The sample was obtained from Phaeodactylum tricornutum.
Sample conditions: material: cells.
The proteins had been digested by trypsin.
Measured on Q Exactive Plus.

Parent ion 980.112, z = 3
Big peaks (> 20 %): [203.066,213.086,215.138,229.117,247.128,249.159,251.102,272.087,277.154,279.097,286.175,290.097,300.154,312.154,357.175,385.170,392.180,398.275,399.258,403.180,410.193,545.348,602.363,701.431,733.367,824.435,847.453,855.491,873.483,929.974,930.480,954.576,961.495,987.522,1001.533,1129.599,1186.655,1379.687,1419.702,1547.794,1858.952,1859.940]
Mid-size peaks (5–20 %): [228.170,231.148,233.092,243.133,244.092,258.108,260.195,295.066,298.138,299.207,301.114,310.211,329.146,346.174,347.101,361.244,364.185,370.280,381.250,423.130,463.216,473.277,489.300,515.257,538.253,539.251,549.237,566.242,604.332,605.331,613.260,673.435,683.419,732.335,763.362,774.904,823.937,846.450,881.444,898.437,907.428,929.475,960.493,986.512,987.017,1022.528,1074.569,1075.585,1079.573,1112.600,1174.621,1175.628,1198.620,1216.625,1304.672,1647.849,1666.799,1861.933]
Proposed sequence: KVAVFGVGDQQSYGDNFC(+57.02)DAAGELYDL
Confidence in the match: firm
Other possibilities: none close
Elemental formula: C129H188N32O45S; Intensity explained: 28%; Protein: Flavodoxin-like domain-containing protein (PTTT1_LOCUS35102, A0A8J9X989); Position in protein: 120-146; Taxon: Phaeodactylum tricornutum
Marked peaks: 228.17 [b2], 229.12 [y2-H2O], 247.13 [y2], 258.11 [int(DAA)], 299.21 [b3], 300.15 [int(GEL)], 301.11 [int(GDQ)], 329.15 [int(GVGD)], 347.10 [int(C(+57.02)DA)], 370.28 [a4], 381.25 [b4-NH3], 392.18 [y3-H2O], 398.28 [b4], 410.19 [y3], 423.13 [int(FC(+57.02)D)], 463.22 [int(GELY)], 545.35 [b5], 602.36 [b6], 673.44 [a7], 683.42 [b7-H2O], 701.43 [b7], 873.48 [b9], 1001.53 [b10], 1129.60 [b11], 1198.62 [b12-H2O], 1216.63 [b12], 1379.69 [b13], 1419.70 [b14-NH3]